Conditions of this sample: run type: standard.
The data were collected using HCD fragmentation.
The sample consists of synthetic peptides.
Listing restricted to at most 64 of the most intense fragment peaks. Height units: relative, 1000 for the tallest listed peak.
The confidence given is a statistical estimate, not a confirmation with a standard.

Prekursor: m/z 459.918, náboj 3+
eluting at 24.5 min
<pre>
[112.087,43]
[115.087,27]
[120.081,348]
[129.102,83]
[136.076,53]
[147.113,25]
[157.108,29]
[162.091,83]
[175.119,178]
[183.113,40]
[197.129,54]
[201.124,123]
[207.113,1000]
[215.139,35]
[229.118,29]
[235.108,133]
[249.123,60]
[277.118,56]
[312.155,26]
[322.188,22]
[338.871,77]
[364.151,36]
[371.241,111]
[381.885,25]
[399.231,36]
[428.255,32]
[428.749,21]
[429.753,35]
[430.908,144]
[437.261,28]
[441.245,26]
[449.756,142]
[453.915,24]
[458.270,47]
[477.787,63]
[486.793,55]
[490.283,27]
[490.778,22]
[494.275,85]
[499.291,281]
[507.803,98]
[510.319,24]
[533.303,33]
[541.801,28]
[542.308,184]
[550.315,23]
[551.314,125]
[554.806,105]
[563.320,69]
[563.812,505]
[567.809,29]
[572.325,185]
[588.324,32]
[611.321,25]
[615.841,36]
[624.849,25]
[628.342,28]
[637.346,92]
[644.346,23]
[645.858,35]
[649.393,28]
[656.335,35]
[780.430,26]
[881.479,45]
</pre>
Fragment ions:
| m/z | ion |
|---|---|
| 112.087 | Imm-R-NH3 |
| 120.081 | Imm-F |
| 157.108 | y1-H2O |
| 175.119 | y1 |
| 183.113 | int(VT-H2O) |
| 197.129 | int(PV) |
| 201.124 | int(VT) |
| 207.113 | a2 |
| 229.118 | int(EV) |
| 235.108 | b2 |
| 249.123 | int(FE-CO) |
| 277.118 | int(FE) |
| 338.871 | y8+++ |
| 364.151 | b3 |
| 371.241 | y3 |
| 381.885 | y9+++ |
| 399.231 | y6-NH3++ |
| 430.908 | y10+++ |
| 449.756 | y7-NH3++ |
| 453.915 | p-H2O+++ |
| 458.270 | y7++ |
| 499.291 | y8-NH3++ |
| 507.803 | y8++ |
| 510.319 | y4-NH3 |
| 563.320 | y9-H2O++ |
| 563.812 | y9-NH3++ |
| 572.325 | y9++ |
| 637.346 | y10-NH3++ |
| 645.858 | y10++ |
Candidate sequences:
* SFEVTMRRPVR | confident, 99%
Modified residues: none; Monoisotopic mass: 1376.7347 Da; Share of listed intensity explained: 72%; Bond coverage: 6 of 10; Measured neutral mass: 1376.732 Da; Order not shown by the fragments: T5-R8, P9-V10